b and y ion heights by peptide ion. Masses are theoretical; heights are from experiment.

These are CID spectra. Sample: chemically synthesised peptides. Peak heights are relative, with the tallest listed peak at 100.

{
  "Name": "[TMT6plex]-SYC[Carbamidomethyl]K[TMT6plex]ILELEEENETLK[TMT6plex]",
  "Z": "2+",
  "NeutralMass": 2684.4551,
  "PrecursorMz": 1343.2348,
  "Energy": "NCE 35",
  "peaks": [[376.2757,9,"y1"],[480.2656,4,"b2"],[489.3598,25,"y2"],[590.4075,49,"y3"],[640.2962,8,"b3"],[667.3561,1,"y9 2+"],[719.4501,17,"y4"],[733.4281,5,"b8 2+"],[788.4194,1,"y11 2+"],[797.9494,14,"b9 2+"],[833.4930,59,"y5"],[862.4707,12,"b10 2+"],[926.9920,15,"b11 2+"],[962.5356,47,"y6"],[984.0134,17,"b12 2+"],[997.5541,69,"b4"],[1023.5904,8,"y13 2+"],[1048.5348,40,"b13 2+"],[1091.5781,78,"y7"],[1099.0586,37,"b14 2+"],[1103.6057,21,"y14 2+"],[1110.6382,91,"b5"],[1155.6006,17,"b15 2+"],[1185.1373,48,"y15 2+"],[1220.6207,74,"y8"],[1223.7223,93,"b6"],[1333.7048,55,"y9"],[1352.7648,100,"b7"],[1462.7474,68,"y10"],[1465.8489,71,"b8"],[1575.8315,88,"y11"],[1594.8915,89,"b9"],[1688.9155,39,"y12"],[1723.9341,62,"b10"],[1852.9767,64,"b11"],[1967.0197,21,"b12"]]
}

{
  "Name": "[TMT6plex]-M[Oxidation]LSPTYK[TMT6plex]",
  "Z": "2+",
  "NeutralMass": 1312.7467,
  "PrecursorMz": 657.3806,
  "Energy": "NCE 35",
  "peaks": [[376.2757,28,"y1"],[377.2056,21,"b1"],[469.2814,6,"y6 2+"],[490.2897,24,"b2"],[539.3391,16,"y2"],[577.3217,40,"b3"],[640.3867,5,"y3"],[737.4395,100,"y4"],[775.4221,4,"b5"],[824.4716,55,"y5"],[937.5556,49,"y6"],[938.4855,23,"b6"]]
}

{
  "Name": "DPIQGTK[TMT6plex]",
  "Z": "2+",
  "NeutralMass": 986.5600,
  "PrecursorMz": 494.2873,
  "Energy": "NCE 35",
  "peaks": [[213.0870,5,"b2"],[326.1711,31,"b3"],[331.7054,5,"y4 2+"],[376.2757,22,"y1"],[388.2474,18,"y5 2+"],[436.7738,20,"y6 2+"],[454.2296,41,"b4"],[477.3234,22,"y2"],[511.2511,8,"b5"],[534.3448,100,"y3"],[612.2988,9,"b6"],[662.4034,70,"y4"],[775.4875,5,"y5"]]
}

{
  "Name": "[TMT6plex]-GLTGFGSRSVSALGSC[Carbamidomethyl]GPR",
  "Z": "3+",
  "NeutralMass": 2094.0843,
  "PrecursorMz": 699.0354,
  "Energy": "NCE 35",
  "peaks": [[272.1717,8,"y2"],[287.1917,8,"b1"],[288.6316,3,"y5 2+"],[329.1932,8,"y3"],[373.6843,3,"y7 2+"],[400.2757,14,"b2"],[489.2238,32,"y4"],[501.3234,16,"b3"],[502.2531,8,"y10 2+"],[503.2876,57,"b8 2+"],[545.7691,8,"y11 2+"],[546.8036,22,"b9 2+"],[558.3448,24,"b4"],[576.2559,46,"y5"],[596.3378,19,"b10 2+"],[623.8197,14,"y12 2+"],[633.2773,62,"y6"],[639.8538,30,"b11 2+"],[667.3357,100,"y13 2+"],[675.3724,73,"b12 2+"],[705.4133,35,"b5"],[731.9144,32,"b13 2+"],[746.3614,49,"y7"],[760.4252,41,"b14 2+"],[762.4348,43,"b6"],[769.3806,19,"y15 2+"],[797.8914,24,"y16 2+"],[803.9412,30,"b15 2+"],[817.3985,41,"y8"],[848.4152,59,"y17 2+"],[849.4668,41,"b7"],[883.9565,22,"b16 2+"],[904.4305,84,"y9"],[904.9572,38,"y18 2+"],[912.4672,70,"b17 2+"],[960.9936,49,"b18 2+"],[1003.4990,22,"y10"],[1005.5679,5,"b8"],[1090.5310,43,"y11"],[1092.6000,5,"b9"]]
}

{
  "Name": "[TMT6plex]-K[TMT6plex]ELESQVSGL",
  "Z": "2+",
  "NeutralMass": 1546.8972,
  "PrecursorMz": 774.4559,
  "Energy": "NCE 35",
  "peaks": [[587.4281,100,"b1"],[636.8818,84,"b7 2+"],[680.3978,52,"b8 2+"],[708.9086,16,"b9 2+"],[716.4707,5,"b2"],[829.5547,4,"b3"],[958.5974,10,"b4"],[1045.6294,5,"b5"],[1173.6880,7,"b6"],[1272.7563,3,"b7"]]
}

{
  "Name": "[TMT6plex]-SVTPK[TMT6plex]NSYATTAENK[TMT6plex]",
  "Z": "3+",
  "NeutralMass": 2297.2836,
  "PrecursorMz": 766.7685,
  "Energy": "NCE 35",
  "peaks": [[317.2022,11,"b1"],[376.2757,19,"y1"],[416.2707,18,"b2"],[486.3181,16,"b5 2+"],[490.3187,40,"y2"],[517.3184,31,"b3"],[543.3396,19,"b6 2+"],[563.8007,2,"y8 2+"],[586.8556,34,"b7 2+"],[619.3613,39,"y3"],[664.3382,2,"y10 2+"],[668.3873,65,"b8 2+"],[690.3984,52,"y4"],[703.9058,90,"b9 2+"],[754.4297,37,"b10 2+"],[791.4460,35,"y5"],[804.9535,39,"b11 2+"],[840.4720,32,"b12 2+"],[842.9672,3,"y11 2+"],[891.4935,100,"y12 2+"],[892.4937,56,"y6"],[904.9933,61,"b13 2+"],[942.0174,24,"y13 2+"],[962.0148,42,"b14 2+"],[963.5308,56,"y7"],[971.6290,19,"b5"],[991.5516,29,"y14 2+"],[1085.6719,3,"b6"],[1126.5941,11,"y8"],[1172.7040,3,"b7"],[1213.6262,10,"y9"],[1327.6691,8,"y10"],[1406.8044,5,"b9"],[1608.8998,2,"b11"]]
}

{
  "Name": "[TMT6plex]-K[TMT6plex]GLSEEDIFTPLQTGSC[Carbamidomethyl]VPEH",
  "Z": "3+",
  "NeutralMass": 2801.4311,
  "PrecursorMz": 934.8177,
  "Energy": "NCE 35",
  "peaks": [[364.6552,2,"y6 2+"],[379.2704,1,"b3 2+"],[382.1721,26,"y3"],[422.7865,2,"b4 2+"],[481.2405,4,"y4"],[487.3078,3,"b5 2+"],[507.7191,1,"y9 2+"],[551.8290,7,"b6 2+"],[587.4281,2,"b1"],[609.3425,89,"b7 2+"],[612.7875,12,"y11 2+"],[641.2712,2,"y5"],[663.3113,5,"y12 2+"],[665.8846,37,"b8 2+"],[728.3032,5,"y6"],[736.8456,2,"y13 2+"],[739.4188,51,"b9 2+"],[757.5336,3,"b3"],[785.3246,9,"y7"],[789.9426,94,"b10 2+"],[838.4690,4,"b11 2+"],[844.5657,2,"b4"],[850.9011,4,"y15 2+"],[886.3723,20,"y8"],[895.0110,22,"b12 2+"],[959.0403,21,"b13 2+"],[973.6083,1,"b5"],[1009.5641,10,"b14 2+"],[1014.4309,4,"y9"],[1038.0748,5,"b15 2+"],[1081.5909,7,"b16 2+"],[1102.6509,2,"b6"],[1127.5150,3,"y10"],[1161.6062,21,"b17 2+"],[1211.1404,100,"b18 2+"],[1217.6777,8,"b7"],[1224.5677,65,"y11"],[1324.1881,19,"b20 2+"],[1325.6155,24,"y12"],[1330.7618,7,"b8"],[1472.6838,9,"y13"],[1477.8303,9,"b9"],[1578.8779,14,"b10"],[1585.7679,8,"y14"],[1789.0148,2,"b12"]]
}